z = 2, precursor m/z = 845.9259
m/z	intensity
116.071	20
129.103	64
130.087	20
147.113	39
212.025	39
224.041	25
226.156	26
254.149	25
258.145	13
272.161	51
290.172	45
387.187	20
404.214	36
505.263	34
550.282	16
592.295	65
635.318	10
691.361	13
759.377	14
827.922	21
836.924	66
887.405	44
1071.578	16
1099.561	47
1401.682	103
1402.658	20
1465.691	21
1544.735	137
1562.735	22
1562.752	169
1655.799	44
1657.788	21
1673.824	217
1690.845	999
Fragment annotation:
- 147.11: y1+
- 290.17: y2+
- 404.21: y3+
- 505.26: y4+
- 592.30: y5+
- 691.36: y6+
- 1465.69: y13+
- 1562.75: y14+
- 226.16: b2+
- 887.41: b8+
- 1099.56: b10+
- 550.28: b10++
- 1401.68: b13+
- 1544.74: b14+
- 129.10: y1-H2O+
- 130.09: y1-NH3+
- 272.16: y2-H2O+
- 387.19: y3-NH3+
- 635.32: b12-H2O++
- 836.92: precursor-H2O++
- 1690.85: precursor+
Best hit: KPGMSRDDLVSTNE[Methyl]K (0.90)
Monoisotopic mass: 1689.8356 Da | Precursor mass error: +1.0 ppm | Intensity explained: 80% | Backbone bonds with an ion: 9 of 14

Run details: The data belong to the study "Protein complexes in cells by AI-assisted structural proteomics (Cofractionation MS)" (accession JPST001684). This one is from Bacillus subtilis subsp. subtilis str. 168. The digestion used trypsin. Tandem mass spectra were obtained on Q Exactive.